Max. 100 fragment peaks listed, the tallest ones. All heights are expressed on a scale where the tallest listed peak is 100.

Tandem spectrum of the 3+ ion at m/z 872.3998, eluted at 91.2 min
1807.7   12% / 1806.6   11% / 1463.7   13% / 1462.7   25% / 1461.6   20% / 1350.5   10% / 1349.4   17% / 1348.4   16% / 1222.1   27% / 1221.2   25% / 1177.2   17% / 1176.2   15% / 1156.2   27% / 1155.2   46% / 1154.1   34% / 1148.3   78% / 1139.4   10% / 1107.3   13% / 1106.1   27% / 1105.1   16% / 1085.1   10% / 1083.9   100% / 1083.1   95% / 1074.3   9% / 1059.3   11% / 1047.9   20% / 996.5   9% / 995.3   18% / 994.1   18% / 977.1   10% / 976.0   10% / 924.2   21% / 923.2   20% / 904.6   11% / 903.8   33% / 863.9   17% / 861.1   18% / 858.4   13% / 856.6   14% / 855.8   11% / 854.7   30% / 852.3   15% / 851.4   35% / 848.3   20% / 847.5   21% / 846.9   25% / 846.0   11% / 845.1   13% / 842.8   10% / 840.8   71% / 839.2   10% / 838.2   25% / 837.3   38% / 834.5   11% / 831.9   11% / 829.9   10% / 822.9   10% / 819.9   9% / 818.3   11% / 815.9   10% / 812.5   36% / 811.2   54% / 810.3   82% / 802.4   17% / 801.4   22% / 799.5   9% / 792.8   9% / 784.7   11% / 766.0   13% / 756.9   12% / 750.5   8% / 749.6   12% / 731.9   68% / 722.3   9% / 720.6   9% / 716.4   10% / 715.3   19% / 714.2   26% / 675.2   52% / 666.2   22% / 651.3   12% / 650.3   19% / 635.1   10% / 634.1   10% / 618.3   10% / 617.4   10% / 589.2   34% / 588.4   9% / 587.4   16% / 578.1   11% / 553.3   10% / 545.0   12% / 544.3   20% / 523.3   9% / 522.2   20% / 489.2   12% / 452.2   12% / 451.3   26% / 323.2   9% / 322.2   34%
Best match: (+229.16)-ATGQQC(+57.02)TEAGDIC(+57.02)AIC(+57.02)QAEFR (0.99)
Modifications: a TMT 6/10/11-plex tag on the N-terminus, carbamidomethylation on C6, carbamidomethylation on C13 and carbamidomethylation on C16 | Monoisotopic mass: 2614.1777 Da | Share of listed intensity explained: 26% | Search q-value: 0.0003 | Protein: E3 ubiquitin-protein ligase RNFT2 (RNFT2, Q96EX2) | Protein positions: 372-392 | Species: Homo sapiens | Neutral mass: 2614.178 Da | Stretches of unproven order: A1-Q4, Q5-A9, C13-A14
Peaks accounted for: 1083.1 -> b18++, 810.3 -> y6+, 811.2 -> y6+ isotope, 675.2 -> b11++, 322.2 -> y2+, 903.8 -> b15++, 451.3 -> y3+, 1221.2 -> b20++, 846.9 -> b14++, 1461.6 -> b12+, 522.2 -> y4+, 650.3 -> y5+, 587.4 -> b4+, 858.4 -> b6-NH3+, 617.4 -> b10++, 634.1 -> y10++, 523.3 -> y4+ isotope, 720.6 -> y12++

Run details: The sample material stems from Homo sapiens. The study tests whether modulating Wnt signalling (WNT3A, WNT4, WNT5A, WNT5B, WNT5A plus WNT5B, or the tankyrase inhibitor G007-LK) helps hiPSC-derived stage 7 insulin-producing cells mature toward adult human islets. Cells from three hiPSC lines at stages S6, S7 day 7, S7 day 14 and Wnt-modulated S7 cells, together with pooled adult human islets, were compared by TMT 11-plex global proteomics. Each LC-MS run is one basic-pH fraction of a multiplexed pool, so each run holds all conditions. The sample: run type: fraction series; material: hiPSC-derived pancreatic endocrine cells and adult pancreatic islets (mixed in TMT pool); extract: basic pH reversed-phase peptide fraction. For digestion, trypsin was used. Data were collected with CID fragmentation on Orbitrap Fusion. Fragment tolerance: 0.5 m/z.